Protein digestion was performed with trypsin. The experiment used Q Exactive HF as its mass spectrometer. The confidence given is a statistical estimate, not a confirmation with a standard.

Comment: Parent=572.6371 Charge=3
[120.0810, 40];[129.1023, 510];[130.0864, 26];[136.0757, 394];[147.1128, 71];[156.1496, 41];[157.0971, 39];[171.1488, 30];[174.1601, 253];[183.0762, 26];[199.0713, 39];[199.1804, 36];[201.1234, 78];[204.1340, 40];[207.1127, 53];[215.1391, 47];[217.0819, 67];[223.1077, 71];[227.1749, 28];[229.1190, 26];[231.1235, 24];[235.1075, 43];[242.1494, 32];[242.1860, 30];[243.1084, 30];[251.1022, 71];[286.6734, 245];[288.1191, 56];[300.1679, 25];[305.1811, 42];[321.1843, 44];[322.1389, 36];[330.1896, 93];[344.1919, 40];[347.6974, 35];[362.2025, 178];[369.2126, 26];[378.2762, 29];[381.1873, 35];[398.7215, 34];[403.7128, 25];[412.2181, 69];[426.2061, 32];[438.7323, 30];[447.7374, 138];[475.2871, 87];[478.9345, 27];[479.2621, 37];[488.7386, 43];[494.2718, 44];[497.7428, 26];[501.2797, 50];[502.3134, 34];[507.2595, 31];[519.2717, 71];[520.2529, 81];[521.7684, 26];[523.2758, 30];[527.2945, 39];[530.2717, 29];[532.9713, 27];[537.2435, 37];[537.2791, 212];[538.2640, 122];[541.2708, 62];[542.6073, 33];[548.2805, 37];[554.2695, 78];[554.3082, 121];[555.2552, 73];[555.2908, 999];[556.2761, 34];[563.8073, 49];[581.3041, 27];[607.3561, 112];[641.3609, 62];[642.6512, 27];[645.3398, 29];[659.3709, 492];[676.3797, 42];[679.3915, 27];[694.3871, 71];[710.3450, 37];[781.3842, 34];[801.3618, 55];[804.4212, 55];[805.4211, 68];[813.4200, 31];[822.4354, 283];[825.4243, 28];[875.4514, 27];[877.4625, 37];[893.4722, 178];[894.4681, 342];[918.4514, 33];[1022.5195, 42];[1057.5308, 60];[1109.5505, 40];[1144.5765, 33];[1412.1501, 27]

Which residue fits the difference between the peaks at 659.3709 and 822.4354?
For a gap of 163.0645, the match is tyrosine (Y), with residue mass 163.0633.

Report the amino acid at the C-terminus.
Lysine (K)

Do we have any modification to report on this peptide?
Negative.

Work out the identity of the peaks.
147.1128 = y1, 204.1340 = y2, 305.1811 = y3, 362.2025 = y4, 475.2871 = y5, 286.6734 = y6^2, 659.3709 = y7, 330.1896 = y7^2, 822.4354 = y8, 893.4722 = y9, 1022.5195 = y10, 1109.5505 = y11, 381.1873 = b3, 494.2718 = b4, 607.3561 = b5, 694.3871 = b6, 347.6974 = b6^2, 412.2181 = b7^2, 894.4681 = b8, 447.7374 = b8^2, 1057.5308 = b9, 129.1023 = y1-H2O, 130.0864 = y1-NH3, 344.1919 = y4-H2O, 641.3609 = y7-H2O, 321.1843 = y7-H2O^2, 804.4212 = y8-H2O, 676.3797 = b6-H2O, 805.4211 = b7-H2O, 438.7323 = b8-H2O^2, 199.0713 = int. SE-H2O, 199.1804 = int. IL-CO, 201.1234 = int. LS, 207.1127 = int. AY-CO, 217.0819 = int. SE, 223.1077 = int. YS-CO, 227.1749 = int. IL, 229.1190 = int. DI, 235.1075 = int. AY, 251.1022 = int. YS, 288.1191 = int. SEA, 322.1389 = int. AYS, 369.2126 = int. PLGT, 479.2621 = int. HDIL, 136.0757 = immonium Y

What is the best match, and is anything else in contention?
KHDILSEAYSPLGTGK
Reliability: 0.99
Not ruled out: none found